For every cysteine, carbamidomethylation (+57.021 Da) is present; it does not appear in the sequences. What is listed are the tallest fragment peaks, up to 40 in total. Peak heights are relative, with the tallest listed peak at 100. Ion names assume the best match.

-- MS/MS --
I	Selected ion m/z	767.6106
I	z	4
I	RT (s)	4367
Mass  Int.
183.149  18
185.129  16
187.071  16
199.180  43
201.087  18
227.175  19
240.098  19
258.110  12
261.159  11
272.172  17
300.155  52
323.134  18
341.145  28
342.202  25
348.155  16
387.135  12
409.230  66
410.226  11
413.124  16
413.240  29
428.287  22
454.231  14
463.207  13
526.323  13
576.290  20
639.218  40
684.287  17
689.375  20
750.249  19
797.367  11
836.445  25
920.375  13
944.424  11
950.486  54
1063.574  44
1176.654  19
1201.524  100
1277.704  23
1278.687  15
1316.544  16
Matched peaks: 272.172 y2 | 409.230 y3 | 684.287 y5 | 797.367 y6 | 1201.524 y9 | 1316.544 y10 | 920.375 y14(2+) | 227.175 b2 | 342.202 b3 | 413.240 b4 | 526.323 b5 | 199.180 a2 | 300.155 internal-LDA | 348.155 internal-AEF | 387.135 internal-PEC | 413.124 internal-CHD | 639.218 internal-PECHD
Sequence: LLDALIAEFLEPECHDPCFICDHPR
Estimated probability: 99%
Alternative assignments: none
Modifications: only the fixed ones
Calculated monoisotopic mass: 3066.4038 Da
Explained intensity: 52%
Bond coverage: 11 of 24
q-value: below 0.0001
Taxon: Leishmania mexicana
Stretches of unproven order: I6-E11, P12-H15, P17-F19, C21-D22, P24-R25
Likely interfering peptide: EQTLLNFILQCR [z=2] - 258.110 b2 | 463.207 y3 | 576.290 y4 | 689.375 y5 | 836.445 y6 | 950.486 y7 | 1063.574 y8 | 1176.654 y9 | 1277.704 y10

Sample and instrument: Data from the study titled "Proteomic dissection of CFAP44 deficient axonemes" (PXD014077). The sample derives from Leishmania mexicana MHOM/GT/2001/U1103. Sample conditions: strain: MHOM/GT/2001/U1103 Cas9 T7; material: flagellar skeletons (axonemes) of promastigotes; genotype: parental (Cas9 T7); extract: detergent- and salt-insoluble flagellar skeleton fraction. Protease: trypsin. The peptide ions were fragmented by HCD; the mass spectrometer was Q Exactive.